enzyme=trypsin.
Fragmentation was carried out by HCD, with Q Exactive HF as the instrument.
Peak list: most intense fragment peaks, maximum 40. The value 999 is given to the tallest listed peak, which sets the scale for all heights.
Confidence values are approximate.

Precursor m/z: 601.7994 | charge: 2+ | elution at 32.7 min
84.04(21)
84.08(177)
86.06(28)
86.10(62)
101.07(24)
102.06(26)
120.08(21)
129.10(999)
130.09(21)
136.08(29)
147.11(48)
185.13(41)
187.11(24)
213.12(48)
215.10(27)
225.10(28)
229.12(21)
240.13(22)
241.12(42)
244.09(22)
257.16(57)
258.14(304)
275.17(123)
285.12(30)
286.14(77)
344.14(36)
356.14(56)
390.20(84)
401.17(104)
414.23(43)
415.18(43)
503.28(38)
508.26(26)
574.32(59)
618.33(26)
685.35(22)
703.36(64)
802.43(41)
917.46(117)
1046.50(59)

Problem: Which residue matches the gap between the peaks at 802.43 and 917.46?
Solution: The distance between the peaks is 115.03, which fits the residue mass of aspartate (D), 115.03.

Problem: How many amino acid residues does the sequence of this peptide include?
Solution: The peptide is 10 residues long.

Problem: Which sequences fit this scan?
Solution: (+57.02)-VEDVEALDQK
Match confidence: 90%

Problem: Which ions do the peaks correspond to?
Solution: 147.11 y1; 275.17 y2; 390.20 y3; 503.28 y4; 574.32 y5; 703.36 y6; 802.43 y7; 917.46 y8; 1046.50 y9; 286.14 b2; 401.17 b3; 130.09 y1-NH3; 257.16 y2-H2O; 685.35 y6-H2O; 129.10 a1; 258.14 a2; 185.13 internal AL; 187.11 internal DV-CO; 215.10 internal DV; 229.12 internal VE; 244.09 internal DQ; 344.14 internal EDV; 415.18 internal DVEA; 84.04 imm. E-H2O; 84.08 imm. K-NH3; 86.10 imm. L/I; 101.07 imm. Q; 102.06 imm. E